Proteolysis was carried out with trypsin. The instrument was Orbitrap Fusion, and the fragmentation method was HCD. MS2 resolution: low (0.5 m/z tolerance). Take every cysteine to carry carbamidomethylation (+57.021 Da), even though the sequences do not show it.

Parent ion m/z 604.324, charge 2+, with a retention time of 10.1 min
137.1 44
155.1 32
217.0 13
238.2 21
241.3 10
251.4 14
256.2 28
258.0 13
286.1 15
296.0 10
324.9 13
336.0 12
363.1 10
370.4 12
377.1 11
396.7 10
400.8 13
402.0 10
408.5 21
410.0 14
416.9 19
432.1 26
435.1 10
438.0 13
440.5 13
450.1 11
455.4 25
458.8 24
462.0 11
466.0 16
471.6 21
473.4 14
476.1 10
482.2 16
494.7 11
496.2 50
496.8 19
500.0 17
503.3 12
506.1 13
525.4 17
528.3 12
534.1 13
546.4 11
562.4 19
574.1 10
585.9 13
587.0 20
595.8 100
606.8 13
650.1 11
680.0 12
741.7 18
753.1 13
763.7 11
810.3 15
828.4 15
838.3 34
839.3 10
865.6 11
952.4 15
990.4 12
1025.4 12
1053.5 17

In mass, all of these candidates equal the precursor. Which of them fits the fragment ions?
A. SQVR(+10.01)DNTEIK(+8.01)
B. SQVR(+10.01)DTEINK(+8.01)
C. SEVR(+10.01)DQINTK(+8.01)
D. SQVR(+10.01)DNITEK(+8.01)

SEVR(+10.01)DQINTK(+8.01), listed as C.

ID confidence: 99%
Peak annotations: y8++ = 496.2, y1-H2O = 137.1, b7 = 838.3, y1 = 155.1, y2 = 256.2, b9 = 1053.5, b4 = 482.2, b8 = 952.4, b2 = 217.0, b7 iso1 = 839.3